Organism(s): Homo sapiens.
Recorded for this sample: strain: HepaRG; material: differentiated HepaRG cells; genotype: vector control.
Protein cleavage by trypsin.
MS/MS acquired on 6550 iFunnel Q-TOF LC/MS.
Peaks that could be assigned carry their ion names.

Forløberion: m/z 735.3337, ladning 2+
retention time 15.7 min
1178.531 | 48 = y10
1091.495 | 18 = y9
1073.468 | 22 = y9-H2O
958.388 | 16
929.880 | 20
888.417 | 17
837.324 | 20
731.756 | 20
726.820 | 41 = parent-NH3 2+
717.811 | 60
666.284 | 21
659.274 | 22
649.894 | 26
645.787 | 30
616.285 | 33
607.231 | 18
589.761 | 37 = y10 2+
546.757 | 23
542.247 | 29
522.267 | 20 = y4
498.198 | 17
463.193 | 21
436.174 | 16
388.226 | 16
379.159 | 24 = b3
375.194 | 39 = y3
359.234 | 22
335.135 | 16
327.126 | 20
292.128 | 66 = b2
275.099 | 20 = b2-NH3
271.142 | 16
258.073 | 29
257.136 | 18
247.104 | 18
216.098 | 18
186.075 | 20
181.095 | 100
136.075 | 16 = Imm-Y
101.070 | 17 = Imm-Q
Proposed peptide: YQSFGNNHFAER
Chance of being right: 0.90
Not ruled out: none close
Monoisotopic mass: 1468.6484 Da | Precursor mass error: +3.0 ppm | Protein match: UDP-glucuronosyltransferase 1A6 (UGT1A6, P19224) | Residues: 91-102 | Species: Homo sapiens | Order not fixed by the main ion series: Y1-Q2, F4-H8, A10-R12